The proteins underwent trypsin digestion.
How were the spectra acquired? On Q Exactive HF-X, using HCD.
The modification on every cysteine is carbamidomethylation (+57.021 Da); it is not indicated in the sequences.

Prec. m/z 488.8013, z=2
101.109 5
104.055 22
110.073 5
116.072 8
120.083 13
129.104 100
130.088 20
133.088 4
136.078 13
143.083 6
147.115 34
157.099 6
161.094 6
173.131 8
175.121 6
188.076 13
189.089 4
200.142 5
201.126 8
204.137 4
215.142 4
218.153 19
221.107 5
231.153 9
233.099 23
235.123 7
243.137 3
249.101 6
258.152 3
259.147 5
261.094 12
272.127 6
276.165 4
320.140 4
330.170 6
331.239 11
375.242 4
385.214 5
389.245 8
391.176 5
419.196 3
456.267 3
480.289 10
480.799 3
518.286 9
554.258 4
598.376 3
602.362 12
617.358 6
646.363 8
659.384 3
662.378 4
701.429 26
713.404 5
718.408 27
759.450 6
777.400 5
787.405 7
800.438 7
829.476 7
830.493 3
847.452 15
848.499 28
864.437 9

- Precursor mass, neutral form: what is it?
  From (m/z − 1.00728) × 2 we get 975.588 Da.

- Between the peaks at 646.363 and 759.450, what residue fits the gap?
  The difference is 113.087, which corresponds to leucine or isoleucine (L/I), residue mass 113.084.

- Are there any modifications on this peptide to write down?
  Yes; deamidation on N4.

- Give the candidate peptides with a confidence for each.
  KFVN(+0.98)GVLAK
Estimated confidence: probable, 95%

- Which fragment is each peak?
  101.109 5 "a1"
104.055 22 "?"
110.073 5 "?"
116.072 8 "?"
120.083 13 "F immonium"
129.104 100 "y1-H2O"
130.088 20 "y1-NH3"
133.088 4 "?"
136.078 13 "?"
143.083 6 "?"
147.115 34 "y1"
157.099 6 "?"
161.094 6 "?"
173.131 8 "?"
175.121 6 "?"
188.076 13 "?"
189.089 4 "?"
200.142 5 "y2-H2O"
201.126 8 "y2-NH3"
204.137 4 "?"
215.142 4 "?"
218.153 19 "y2"
221.107 5 "?"
231.153 9 "?"
233.099 23 "?"
235.123 7 "?"
243.137 3 "?"
249.101 6 "?"
258.152 3 "?"
259.147 5 "b2-NH3"
261.094 12 "?"
272.127 6 "int(VN(+0.98)G)"
276.165 4 "?"
320.140 4 "?"
330.170 6 "?"
331.239 11 "y3"
375.242 4 "b3"
385.214 5 "int(N(+0.98)GVL)"
389.245 8 "?"
391.176 5 "?"
419.196 3 "int(FVN(+0.98)G)"
456.267 3 "?"
480.289 10 "parent-NH3++"
480.799 3 "?"
518.286 9 "?"
554.258 4 "?"
598.376 3 "?"
602.362 12 "y6"
617.358 6 "?"
646.363 8 "b6"
659.384 3 "?"
662.378 4 "?"
701.429 26 "y7"
713.404 5 "?"
718.408 27 "?"
759.450 6 "b7"
777.400 5 "?"
787.405 7 "?"
800.438 7 "?"
829.476 7 "?"
830.493 3 "b8"
847.452 15 "?"
848.499 28 "y8"
864.437 9 "?"

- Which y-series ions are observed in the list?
  y1, y2, y3, y6, y7 and y8.